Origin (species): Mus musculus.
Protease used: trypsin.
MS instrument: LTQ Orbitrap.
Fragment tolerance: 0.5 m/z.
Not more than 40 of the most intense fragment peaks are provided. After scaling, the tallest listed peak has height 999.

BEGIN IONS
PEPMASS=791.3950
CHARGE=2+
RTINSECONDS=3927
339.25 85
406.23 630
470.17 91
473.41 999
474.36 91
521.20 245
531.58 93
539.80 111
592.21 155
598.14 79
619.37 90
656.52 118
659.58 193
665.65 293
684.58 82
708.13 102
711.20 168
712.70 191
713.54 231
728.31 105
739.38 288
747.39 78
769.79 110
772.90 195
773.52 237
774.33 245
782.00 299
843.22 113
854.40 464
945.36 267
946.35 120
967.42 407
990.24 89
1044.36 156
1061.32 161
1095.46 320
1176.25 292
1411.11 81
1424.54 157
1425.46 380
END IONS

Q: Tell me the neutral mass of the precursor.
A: 1580.775 Da, the result of (m/z minus 1.00728) times 2.

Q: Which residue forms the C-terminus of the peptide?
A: Arginine, i.e. R.

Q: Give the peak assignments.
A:
406.23 → y3 +PQR[Label:13C(6)]
521.20 → y4 +D
592.21 → y5 +A
739.38 → y6 +F
854.40 → y7 +D
967.42 → y8 +I
1095.46 → y9 +Q
728.31 → b7
843.22 → b8 +D
990.24 → b9 +F
1061.32 → b10 +A
1176.25 → b11 +D
470.17 → b5-NH3
598.14 → b6-NH3
711.20 → b7-NH3
1044.36 → b10-NH3

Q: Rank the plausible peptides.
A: AMGNLQIDFADPQR[Label:13C(6)] (firm)

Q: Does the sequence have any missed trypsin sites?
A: No, none.

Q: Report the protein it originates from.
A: Guanine nucleotide-binding protein G(i) subunit alpha-2 (Gnai2, P08752), residues 87 to 100.

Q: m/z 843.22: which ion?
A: The ion b8 accounts for m/z 843.22: the first 8 residues (AMGNLQID), charge 1+.